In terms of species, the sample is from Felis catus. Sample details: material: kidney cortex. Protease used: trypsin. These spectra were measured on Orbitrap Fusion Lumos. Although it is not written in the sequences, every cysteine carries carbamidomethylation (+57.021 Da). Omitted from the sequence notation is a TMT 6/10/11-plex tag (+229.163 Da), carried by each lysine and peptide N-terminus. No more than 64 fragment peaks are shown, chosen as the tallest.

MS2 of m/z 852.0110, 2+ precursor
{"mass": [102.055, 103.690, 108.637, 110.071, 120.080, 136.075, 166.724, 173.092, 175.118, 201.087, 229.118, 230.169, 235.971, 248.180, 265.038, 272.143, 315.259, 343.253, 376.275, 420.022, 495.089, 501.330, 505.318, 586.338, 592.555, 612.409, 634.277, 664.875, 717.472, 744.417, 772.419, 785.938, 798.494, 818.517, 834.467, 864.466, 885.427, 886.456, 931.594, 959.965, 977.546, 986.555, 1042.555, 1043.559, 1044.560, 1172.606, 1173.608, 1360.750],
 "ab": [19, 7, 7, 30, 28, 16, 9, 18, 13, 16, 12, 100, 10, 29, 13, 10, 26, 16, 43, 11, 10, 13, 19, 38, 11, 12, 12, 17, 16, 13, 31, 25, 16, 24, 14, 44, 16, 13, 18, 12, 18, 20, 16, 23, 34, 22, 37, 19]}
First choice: INEWLTLVEK [99%]
Mods: only the fixed ones | Calculated mass: 1702.0071 Da | Error: +0.2 ppm | Matched intensity: 40% | Backbone bonds with an ion: 7 of 9 | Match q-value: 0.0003
Ion assignments: {"102.055": "imm(E)", "230.169": "intact tag", "315.259": "a1+", "343.253": "b1+", "376.275": "y1+", "505.318": "y2+", "586.338": "b3+", "717.472": "y4+", "744.417": "a4+", "772.419": "b4+", "818.517": "y5+", "931.594": "y6+", "986.555": "b6+", "1360.750": "y9+"}